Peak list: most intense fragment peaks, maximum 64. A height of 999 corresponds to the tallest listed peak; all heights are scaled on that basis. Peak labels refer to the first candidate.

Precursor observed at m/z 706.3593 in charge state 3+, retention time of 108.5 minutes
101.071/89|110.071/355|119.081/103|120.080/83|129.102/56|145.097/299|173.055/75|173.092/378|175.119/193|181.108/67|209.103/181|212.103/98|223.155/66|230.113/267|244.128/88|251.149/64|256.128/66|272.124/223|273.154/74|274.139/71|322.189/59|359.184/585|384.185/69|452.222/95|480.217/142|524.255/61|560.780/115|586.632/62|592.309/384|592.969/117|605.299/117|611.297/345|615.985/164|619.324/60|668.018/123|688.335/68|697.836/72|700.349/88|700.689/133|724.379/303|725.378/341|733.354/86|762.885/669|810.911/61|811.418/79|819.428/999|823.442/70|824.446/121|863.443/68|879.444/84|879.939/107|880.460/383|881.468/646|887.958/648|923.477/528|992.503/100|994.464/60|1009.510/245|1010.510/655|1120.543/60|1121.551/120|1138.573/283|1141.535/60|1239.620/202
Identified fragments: 819.428 y13^2, 762.885 y12^2, 887.958 y14^2, 923.477 y15^2, 110.071 Imm-H, 272.124 b3, 175.119 y1, 615.985 y15^3, 480.217 b5, 700.689 precursor-NH3^3, 668.018 y17^3, 605.299 y5, 879.939 y14-NH3^2 iso1, 452.222 a5, 101.071 Imm-Q, 244.128 a3, 700.349 precursor-H2O^3, 733.354 y6, 879.444 y14-NH3^2, 120.080 Imm-F, 811.418 y13-NH3^2 iso1, 173.055 b2, 697.836 y11-NH3^2, 810.911 y13-NH3^2, 619.324 b11^2, 994.464 y8, 1141.535 y9, 322.189 AHL internal
Candidate peptides: {"DGVAHLLNRFNFQNTNTR": "almost certain"}
Precursor mass error: -0.1 ppm; Species: Saccharomyces cerevisiae; Precursor neutral mass: 2116.056 Da; Order taken from the database: L7-R9, N14-T17

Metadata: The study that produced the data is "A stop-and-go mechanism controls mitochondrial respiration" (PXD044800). Derived from Saccharomyces cerevisiae. Recorded for this sample: material: mitochondria. Cleaved with trypsin. Acquired on Orbitrap Exploris 480.